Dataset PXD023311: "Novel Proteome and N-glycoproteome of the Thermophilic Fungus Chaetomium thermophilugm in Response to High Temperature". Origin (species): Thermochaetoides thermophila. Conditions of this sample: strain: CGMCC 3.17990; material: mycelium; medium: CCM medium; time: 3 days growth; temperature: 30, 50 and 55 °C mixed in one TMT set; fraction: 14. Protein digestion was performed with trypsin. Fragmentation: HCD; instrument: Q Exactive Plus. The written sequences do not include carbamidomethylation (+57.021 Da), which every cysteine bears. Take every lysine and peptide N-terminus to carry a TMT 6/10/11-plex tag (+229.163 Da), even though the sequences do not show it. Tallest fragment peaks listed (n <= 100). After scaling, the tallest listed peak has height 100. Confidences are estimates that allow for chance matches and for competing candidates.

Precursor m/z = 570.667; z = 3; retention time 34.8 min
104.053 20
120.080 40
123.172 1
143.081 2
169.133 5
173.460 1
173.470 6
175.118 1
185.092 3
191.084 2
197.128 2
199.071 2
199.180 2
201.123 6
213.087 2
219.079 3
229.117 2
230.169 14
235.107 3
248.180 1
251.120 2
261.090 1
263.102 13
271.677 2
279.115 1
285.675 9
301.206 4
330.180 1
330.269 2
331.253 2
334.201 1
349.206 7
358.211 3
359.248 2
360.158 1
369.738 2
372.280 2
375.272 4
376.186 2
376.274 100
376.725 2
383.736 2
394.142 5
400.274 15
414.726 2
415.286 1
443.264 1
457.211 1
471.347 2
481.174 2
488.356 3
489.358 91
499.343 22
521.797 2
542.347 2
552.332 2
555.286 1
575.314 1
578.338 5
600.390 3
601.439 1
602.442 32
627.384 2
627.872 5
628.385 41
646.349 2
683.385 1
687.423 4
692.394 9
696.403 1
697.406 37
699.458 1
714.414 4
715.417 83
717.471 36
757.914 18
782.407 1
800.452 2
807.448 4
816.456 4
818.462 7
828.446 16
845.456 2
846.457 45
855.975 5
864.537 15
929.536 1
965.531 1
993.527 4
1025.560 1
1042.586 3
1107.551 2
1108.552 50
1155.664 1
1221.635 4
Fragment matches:
- y1 +K, 376.274
- y2 +I, 489.358
- y3 +L, 602.442
- y4 +D, 717.471
- y5 +F, 864.537
- b1 +A, 301.206
- b2 +V, 400.274
- b3 +V, 499.343
- b4 +E, 628.385
- b5 +S, 715.417
- b6 +M, 846.457
- b7 +F, 993.527
- b8 +D, 1108.552
- b9 +L, 1221.635
- y1-NH3, 359.248
- y4-H2O, 699.458
- b5-H2O, 697.406
- b6-H2O, 828.446
- a2, 372.280
- a3, 471.347
- a4, 600.390
- a5, 687.423
- a6, 818.462
- a7, 965.531
- internal SM-CO, 191.084
- internal VE-CO, 201.123
- internal SM, 219.079
- internal VE, 229.117
- internal FD-CO, 235.107
- internal MF-CO, 251.120
- internal FD, 263.102
- internal MF, 279.115
- internal FDL, 376.186
- internal MFD, 394.142
- internal SMFD, 481.174
- immonium M, 104.053
- immonium F, 120.080
- whole tag, 230.169
Top hit: AVVESMFDLIK
Confidence: 0.99
Also possible: none
Formula: C73[13C]8H134N14[15N]2O21S | Bond coverage: 10 of 10 | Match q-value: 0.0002 | Source protein: Coatomer subunit gamma (CTHT_0012100, G0S125) | Organism: Chaetomium thermophilum | Precursor neutral mass: 1708.979 Da | Order taken from the database: none